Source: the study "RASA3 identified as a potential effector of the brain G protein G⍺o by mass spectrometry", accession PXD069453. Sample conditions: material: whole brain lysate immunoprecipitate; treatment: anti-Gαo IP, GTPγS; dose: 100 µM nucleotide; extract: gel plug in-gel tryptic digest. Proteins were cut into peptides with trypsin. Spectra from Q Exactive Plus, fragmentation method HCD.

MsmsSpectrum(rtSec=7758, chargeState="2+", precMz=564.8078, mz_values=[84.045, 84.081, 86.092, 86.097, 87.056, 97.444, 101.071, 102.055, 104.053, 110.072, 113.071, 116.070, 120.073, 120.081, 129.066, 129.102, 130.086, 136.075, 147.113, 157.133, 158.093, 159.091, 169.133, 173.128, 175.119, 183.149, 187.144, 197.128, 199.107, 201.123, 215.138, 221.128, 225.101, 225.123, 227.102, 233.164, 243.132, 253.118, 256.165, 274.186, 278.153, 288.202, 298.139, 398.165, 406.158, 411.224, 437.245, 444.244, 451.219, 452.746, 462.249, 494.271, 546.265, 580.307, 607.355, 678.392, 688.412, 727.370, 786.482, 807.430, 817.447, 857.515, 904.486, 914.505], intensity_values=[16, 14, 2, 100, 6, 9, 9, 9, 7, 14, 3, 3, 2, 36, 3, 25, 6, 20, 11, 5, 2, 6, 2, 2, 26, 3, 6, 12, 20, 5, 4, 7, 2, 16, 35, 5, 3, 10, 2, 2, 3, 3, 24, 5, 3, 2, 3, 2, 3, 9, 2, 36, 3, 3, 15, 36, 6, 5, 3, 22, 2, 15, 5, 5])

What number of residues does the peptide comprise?
It contains 10 residues.

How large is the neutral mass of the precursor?
Mass (neutral) 1127.601 Da, computed as (m/z − 1.00728) × 2.

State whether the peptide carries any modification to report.
Yes, it bears cyclisation to pyroglutamate on the N-terminus.

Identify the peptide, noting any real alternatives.
1. (pyro)-QIPEALGYVR (prob. 99%)

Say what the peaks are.
imm. L/I = 86.097 | y(4) = 494.271 | y(6) = 678.392 | internal PE = 227.102 | y(1) = 175.119 | internal PEA = 298.139 | y(7) = 807.430 | internal PE-CO = 199.107 | imm. Y = 136.075 | b(2) = 225.123 | a(1) = 84.045 | y(5) = 607.355 | a(2) = 197.128 | imm. E = 102.055 | imm. Q = 101.071 | y(8)^2+ = 452.746 | y(8) = 904.486 | b(4) = 451.219 | y(3) = 437.245 | y(2) = 274.186 | internal IPEA = 411.224 | y(1)-NH3 = 158.093

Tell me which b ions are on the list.
b2 and b4.

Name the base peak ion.
The ion at m/z 86.097 is imm. L/I, corresponding to the immonium ion of leucine or isoleucine.

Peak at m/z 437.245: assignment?
Ion: y(3). m/z: 437.245. Corresponds to the last 3 residues (YVR), charge 1+.

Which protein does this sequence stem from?
Tetratricopeptide repeat protein 7B (Ttc7b, E9Q6P5), residues 530 to 539.